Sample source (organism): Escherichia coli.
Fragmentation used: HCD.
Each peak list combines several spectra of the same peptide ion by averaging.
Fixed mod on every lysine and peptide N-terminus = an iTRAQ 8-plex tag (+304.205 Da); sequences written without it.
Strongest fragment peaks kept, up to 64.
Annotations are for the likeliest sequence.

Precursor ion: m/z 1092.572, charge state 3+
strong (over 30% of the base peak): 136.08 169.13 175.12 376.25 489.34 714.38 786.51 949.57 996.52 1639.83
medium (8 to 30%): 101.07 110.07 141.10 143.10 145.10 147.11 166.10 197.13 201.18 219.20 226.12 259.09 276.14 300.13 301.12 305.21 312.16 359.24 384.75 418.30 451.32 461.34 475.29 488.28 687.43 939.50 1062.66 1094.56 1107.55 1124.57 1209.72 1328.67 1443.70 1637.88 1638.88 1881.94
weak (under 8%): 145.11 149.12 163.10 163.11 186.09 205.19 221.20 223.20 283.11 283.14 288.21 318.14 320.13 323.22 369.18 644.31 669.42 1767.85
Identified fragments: y1 (175.12); y2 (288.21); y3 (359.24); y4 (488.28); y6 (714.38); y8 (939.50); y9 (996.52); y10 (1124.57); y12 (1328.67); y13 (1443.70); y15 (1639.83); y16 (1767.85); y20 2+ (1107.55); b1 (376.25); b2 (489.34); b4 (687.43); b5 (786.51); b6 (949.57); b7 (1062.66); b8 (1209.72); b4-H2O (669.42); a2 (461.34); internal PV-CO (169.13); internal GQ (186.09); internal PV (197.13); internal QP (226.12); internal EE (259.09); internal FQ (276.14); internal GQP (283.14); internal QNG (300.13); internal PVD (312.16); internal DGF (320.13); internal PVDG (369.18); internal PVDGFQ (644.31); immonium Q (101.07); immonium Y (136.08); cleaved tag (305.21)
Candidate sequences:
1. AIPTVYLFQNGQPVDGFQGPQPEEAIR (confidence 99%)
Monoisotopic mass: 3274.6929 Da | Protein match: Chaperedoxin (cnoX, P77395) | Species: Escherichia coli | Residues the ladder does not order: P3-T4, Q9-G11, P13-V14, G16-F17, P20-Q21, P22-E23